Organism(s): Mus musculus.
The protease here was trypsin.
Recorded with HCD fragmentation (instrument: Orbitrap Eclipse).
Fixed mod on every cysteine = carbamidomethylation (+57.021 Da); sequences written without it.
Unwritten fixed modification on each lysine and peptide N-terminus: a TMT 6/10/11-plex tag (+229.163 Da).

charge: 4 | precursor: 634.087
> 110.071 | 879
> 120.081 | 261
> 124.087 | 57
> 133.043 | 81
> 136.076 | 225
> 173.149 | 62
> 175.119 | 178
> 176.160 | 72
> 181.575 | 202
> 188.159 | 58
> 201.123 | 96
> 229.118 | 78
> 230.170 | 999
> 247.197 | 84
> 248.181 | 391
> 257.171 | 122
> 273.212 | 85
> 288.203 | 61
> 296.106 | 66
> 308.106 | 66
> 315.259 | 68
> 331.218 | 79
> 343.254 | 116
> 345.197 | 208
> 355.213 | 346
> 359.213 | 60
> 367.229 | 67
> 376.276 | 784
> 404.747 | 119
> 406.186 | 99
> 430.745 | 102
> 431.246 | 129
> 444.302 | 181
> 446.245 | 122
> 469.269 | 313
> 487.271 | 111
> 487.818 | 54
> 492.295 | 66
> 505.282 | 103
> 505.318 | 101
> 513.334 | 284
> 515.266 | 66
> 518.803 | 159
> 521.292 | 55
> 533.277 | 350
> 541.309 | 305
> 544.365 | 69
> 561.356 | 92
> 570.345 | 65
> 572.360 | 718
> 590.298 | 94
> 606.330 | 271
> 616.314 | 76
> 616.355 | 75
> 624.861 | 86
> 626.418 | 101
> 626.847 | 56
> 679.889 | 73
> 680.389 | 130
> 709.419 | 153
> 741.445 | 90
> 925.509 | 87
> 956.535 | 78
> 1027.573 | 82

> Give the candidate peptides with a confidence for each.
TIQHVEVFCYASQDLHK (confidence 0.99)

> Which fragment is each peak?
110.071 is immonium H; 120.081 is immonium F; 133.043 is immonium C(cam); 136.076 is immonium Y; 201.123 is int. VE-CO; 229.118 is int. VE; 230.170 is whole tag; 257.171 is y2^2; 308.106 is int. FC; 331.218 is b1; 355.213 is b4^2; 376.276 is y1; 404.747 is b5^2; 444.302 is b2; 469.269 is b6^2; 505.282 is y7-H2O^2; 513.334 is y2; 518.803 is b7^2; 544.365 is a3; 572.360 is b3; 626.418 is y3; 709.419 is b4; 741.445 is y4; 956.535 is y6; 1027.573 is y7